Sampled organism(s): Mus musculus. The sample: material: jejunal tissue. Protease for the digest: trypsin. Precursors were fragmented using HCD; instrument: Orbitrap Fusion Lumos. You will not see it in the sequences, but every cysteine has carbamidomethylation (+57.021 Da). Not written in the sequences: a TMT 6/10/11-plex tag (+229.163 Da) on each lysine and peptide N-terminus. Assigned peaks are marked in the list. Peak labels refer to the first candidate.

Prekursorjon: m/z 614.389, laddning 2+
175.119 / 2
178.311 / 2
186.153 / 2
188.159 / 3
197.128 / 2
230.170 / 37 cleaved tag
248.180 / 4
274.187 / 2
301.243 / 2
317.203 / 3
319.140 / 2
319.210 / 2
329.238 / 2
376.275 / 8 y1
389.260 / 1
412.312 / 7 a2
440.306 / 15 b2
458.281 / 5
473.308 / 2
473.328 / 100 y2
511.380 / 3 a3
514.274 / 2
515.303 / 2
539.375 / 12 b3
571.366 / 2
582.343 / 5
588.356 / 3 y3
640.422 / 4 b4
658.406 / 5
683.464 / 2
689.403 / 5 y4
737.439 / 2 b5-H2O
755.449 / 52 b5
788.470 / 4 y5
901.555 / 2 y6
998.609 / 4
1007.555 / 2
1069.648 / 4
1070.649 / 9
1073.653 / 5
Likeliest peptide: PLVTDPK (confident)
Modifications: only the fixed ones
Monoisotopic mass: 1226.7640 Da
Backbone bonds with an ion: 6 of 6
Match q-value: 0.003
Organism: Mus musculus
Order not shown by the fragments: none